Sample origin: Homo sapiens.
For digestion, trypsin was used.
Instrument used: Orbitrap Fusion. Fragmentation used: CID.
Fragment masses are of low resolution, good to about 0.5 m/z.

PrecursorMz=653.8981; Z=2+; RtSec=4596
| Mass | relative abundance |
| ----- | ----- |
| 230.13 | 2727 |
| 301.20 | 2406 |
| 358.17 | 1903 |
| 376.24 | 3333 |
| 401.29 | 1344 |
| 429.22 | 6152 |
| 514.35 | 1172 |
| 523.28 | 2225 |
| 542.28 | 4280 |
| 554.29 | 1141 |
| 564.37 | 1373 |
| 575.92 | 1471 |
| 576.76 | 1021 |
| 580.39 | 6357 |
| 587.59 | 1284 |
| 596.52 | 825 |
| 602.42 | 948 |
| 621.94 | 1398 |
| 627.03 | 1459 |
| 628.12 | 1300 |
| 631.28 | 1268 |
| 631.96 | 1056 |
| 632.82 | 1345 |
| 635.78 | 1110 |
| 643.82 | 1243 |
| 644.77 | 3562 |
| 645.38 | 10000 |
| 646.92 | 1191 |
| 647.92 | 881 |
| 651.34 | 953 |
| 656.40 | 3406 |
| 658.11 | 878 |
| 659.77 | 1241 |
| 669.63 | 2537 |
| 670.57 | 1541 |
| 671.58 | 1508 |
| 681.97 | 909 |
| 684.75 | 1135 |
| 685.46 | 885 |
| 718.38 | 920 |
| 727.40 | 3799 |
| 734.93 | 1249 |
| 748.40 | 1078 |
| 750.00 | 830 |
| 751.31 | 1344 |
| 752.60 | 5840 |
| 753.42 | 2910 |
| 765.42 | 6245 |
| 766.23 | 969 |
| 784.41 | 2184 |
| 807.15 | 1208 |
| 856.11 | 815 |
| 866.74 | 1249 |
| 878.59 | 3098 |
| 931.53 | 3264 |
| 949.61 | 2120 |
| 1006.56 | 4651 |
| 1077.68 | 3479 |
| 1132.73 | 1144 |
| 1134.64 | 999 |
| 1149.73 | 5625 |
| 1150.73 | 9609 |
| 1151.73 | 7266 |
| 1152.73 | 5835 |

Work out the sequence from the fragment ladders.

Precursor at m/z 653.8981 and 2+, hence neutral mass 1305.782 Da.

y series, read from the C-terminus, beginning at water plus a proton (19.018):
y1 376.24: +357.22 = K(+229.16)
y2 523.28: +147.04 = F
y3 580.39: +57.11 = G
y4 651.34: +70.95 = A
y5 765.42: +114.08 = N
y6 878.59: +113.17 = L/I
y7 949.61: +71.02 = A
y8 1006.56: +56.95 = G
The last y ion falls 300.23 short of MH+, which corresponds to A with the terminal +229.16

b ions, from the N-terminus, starting at a proton (1.007):
b1 301.20: +300.19 = A with the terminal +229.16
b2 358.17: +56.97 = G
b3 429.22: +71.05 = A
b4 542.28: +113.06 = L/I
b5 656.40: +114.12 = N
b6 727.40: +71.00 = A
b7 784.41: +57.01 = G
b8 931.53: +147.12 = F
The last b ion falls 357.25 short of MH+ minus water, which corresponds to K(+229.16)

The matching peptide is (tmt)-AGALNAGFK(tmt); 1305.781 Da is its calculated mass. Caveat: nothing in these steps tells L from I.

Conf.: very strong, 99%
Matched peaks: 376.24 [y1], 523.28 [y2], 580.39 [y3], 651.34 [y4], 765.42 [y5], 878.59 [y6], 949.61 [y7], 1006.56 [y8], 301.20 [b1], 358.17 [b2], 429.22 [b3], 542.28 [b4], 656.40 [b5], 727.40 [b6], 784.41 [b7], 931.53 [b8], 748.40 [y5-NH3], 401.29 [a3], 514.35 [a4], 644.77 [p-H2O^2], 766.23 [y5 13C]